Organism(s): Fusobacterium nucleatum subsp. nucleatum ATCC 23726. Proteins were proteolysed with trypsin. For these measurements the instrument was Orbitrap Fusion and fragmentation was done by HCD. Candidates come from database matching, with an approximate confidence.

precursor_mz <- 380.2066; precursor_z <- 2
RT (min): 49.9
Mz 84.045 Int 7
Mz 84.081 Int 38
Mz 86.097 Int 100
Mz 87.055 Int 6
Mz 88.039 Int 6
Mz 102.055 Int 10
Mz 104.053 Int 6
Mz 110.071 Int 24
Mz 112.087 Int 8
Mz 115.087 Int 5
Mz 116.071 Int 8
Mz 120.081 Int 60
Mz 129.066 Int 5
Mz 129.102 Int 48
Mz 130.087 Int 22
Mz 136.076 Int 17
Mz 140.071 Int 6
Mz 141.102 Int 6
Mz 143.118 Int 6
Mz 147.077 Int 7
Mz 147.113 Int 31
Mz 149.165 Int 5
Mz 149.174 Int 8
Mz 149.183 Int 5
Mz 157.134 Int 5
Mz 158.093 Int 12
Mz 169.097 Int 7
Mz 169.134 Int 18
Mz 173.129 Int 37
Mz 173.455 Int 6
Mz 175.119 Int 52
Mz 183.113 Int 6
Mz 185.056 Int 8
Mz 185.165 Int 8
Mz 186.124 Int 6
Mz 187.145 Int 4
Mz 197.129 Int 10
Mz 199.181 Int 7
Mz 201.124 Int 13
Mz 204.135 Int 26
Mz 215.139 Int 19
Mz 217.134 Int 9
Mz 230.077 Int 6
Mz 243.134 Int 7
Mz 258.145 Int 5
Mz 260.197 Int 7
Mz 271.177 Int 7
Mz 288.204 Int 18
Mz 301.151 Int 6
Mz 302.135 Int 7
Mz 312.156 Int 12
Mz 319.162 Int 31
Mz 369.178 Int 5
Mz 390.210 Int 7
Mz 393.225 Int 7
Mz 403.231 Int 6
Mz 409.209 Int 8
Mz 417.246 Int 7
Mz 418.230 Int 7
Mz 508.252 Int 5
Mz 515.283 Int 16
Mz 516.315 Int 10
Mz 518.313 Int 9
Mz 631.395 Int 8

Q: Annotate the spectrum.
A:
84.081  imm(K-NH3)
120.081  imm(F)
129.102  y1-H2O
130.087  y1-NH3
147.113  y1
186.124  y2-H2O
204.135  y2
217.134  a2
258.145  y5 2+
301.151  y3-H2O
302.135  y3-NH3
312.156  int(PVN[Deamidated])
319.162  y3
369.178  int(PVN[Deamidated]G)
409.209  int(PPVN[Deamidated])
418.230  y4
515.283  y5

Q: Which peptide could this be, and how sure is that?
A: FPPVN[Deamidated]GK (confidence 99%)

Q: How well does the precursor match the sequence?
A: Compared with the calculated m/z (380.2054), the error amounts to +3.1 ppm.

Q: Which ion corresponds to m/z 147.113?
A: m/z 147.113 is identified as y1, representing the last residue (K), charge 1+.

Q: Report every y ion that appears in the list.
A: y1, y2, y3, y4 and y5.

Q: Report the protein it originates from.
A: Uncharacterized protein (HMPREF0397_0060, D5RA25), residues 57 to 63.